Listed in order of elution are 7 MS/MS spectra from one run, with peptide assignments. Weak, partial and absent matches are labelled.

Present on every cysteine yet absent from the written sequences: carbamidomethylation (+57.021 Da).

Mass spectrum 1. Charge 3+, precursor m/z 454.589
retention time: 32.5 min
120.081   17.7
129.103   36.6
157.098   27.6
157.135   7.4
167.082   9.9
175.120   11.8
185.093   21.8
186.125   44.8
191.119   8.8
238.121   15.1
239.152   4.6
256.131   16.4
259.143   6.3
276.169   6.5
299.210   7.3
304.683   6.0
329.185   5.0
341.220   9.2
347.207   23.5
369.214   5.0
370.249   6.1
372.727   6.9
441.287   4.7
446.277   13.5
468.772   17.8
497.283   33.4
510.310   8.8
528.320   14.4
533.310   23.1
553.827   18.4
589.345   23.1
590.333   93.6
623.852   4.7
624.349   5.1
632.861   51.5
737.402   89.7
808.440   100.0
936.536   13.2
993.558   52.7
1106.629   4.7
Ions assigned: -
Sequence: not identified

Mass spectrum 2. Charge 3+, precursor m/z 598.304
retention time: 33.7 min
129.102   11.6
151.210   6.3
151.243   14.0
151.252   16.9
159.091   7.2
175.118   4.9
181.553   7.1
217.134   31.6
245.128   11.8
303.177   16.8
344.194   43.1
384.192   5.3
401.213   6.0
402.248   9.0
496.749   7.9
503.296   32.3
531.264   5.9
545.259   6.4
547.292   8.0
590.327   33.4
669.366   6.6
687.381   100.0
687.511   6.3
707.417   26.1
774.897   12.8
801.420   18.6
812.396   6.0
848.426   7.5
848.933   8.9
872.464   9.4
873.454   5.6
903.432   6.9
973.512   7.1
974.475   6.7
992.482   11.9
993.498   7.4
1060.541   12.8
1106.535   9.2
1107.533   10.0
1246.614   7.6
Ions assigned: -
Sequence: no peptide assigned

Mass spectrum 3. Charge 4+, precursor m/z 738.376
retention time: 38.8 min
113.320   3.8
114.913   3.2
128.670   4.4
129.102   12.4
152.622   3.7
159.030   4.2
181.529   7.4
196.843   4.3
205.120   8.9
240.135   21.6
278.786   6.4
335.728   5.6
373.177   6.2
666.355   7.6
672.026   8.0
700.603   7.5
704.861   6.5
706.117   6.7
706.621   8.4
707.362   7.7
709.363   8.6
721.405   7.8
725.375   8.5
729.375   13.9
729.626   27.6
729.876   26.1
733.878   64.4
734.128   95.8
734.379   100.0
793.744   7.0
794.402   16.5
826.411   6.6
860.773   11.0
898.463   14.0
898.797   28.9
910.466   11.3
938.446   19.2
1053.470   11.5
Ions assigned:
- 734.379: precursor-NH3^4 isotope
- 734.128: precursor-NH3^4
- 733.878: precursor-H2O^4
- 729.876: b13^2
- 129.102: b2^2
- 910.466: y15^2
Sequence: KKPSTEEAIM[Oxidation]MPVILKEQCMTEGKR [very low]; else KKPSTEEAIMM[Oxidation]PVILKEQCMTEGKR [very low]
The doubt is over which residue is modified.

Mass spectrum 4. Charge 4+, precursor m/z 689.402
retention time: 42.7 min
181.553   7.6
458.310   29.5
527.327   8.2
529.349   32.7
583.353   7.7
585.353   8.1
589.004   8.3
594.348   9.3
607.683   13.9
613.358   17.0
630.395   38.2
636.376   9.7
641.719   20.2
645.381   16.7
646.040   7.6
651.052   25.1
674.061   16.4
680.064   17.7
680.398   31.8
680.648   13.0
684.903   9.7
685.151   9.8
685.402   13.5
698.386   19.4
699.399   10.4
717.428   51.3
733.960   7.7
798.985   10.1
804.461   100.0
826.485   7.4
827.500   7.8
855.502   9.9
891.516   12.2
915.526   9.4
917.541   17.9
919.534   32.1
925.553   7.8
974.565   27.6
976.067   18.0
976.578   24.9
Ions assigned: -
Sequence: none found

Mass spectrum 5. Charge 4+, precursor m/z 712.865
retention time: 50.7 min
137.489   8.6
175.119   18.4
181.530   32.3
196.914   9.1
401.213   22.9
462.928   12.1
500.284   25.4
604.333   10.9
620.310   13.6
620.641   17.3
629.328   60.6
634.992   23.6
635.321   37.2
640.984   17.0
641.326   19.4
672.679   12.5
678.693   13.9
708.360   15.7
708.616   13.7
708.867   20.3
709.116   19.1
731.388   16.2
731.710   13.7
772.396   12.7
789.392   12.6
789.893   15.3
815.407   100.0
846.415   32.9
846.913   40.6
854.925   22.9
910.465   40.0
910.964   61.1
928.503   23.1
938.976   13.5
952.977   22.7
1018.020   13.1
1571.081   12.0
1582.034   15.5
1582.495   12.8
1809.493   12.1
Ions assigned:
- 815.407: y6
- 910.964: b14^2 isotope
- 629.328: y5
- 846.913: b13^2 isotope
- 910.465: b14^2
- 846.415: b13^2
- 500.284: y4
- 928.503: y7
- 401.213: y3
- 708.867: precursor-NH3^4 isotope
- 709.116: precursor-NH3^4 2nd isotope
- 175.119: y1
- 708.360: precursor-H2O^4
- 789.893: b12^2 isotope
- 678.693: b16^3
- 708.616: precursor-NH3^4
- 789.392: b12^2
Sequence: [Acetyl]-SQERPTFYRQELNKTIWEVPER [high]
Modified residues: acetylation on the N-terminus; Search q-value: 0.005; Organism: Homo sapiens

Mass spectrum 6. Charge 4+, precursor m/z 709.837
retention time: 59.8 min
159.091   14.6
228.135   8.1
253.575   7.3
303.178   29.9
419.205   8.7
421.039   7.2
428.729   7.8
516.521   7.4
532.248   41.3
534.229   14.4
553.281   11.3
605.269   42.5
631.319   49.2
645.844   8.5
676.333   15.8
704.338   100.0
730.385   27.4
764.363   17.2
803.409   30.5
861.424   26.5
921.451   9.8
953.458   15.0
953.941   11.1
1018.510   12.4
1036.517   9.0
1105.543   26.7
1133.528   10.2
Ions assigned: -
Sequence: no peptide assigned

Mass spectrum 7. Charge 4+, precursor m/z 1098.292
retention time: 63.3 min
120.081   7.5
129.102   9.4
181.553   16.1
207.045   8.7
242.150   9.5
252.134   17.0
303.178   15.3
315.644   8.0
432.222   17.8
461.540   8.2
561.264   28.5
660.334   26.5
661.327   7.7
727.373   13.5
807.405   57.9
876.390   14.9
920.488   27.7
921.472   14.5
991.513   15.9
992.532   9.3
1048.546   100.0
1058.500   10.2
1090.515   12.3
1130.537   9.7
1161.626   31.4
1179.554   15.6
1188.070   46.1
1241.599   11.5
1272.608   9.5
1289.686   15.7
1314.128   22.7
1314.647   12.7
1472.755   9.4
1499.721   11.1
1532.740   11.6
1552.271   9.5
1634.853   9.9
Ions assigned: -
Sequence: unknown

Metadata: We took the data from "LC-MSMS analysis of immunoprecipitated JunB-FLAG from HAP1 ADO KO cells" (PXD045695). In terms of species, the sample is from Homo sapiens. Experimental condition: strain: HAP1; material: cells; genotype: ADO knockout, transfected with JUNB-FLAG plasmid; health: chronic myelogenous leukemia derived cell line; treatment: non-targeting control siRNA; dose: 25 nM siRNA; medium: IMDM; extract: JUNB-FLAG immunoprecipitation (Flag-Trap), Arg-C digest. Spectra from Orbitrap Eclipse, fragmentation method HCD.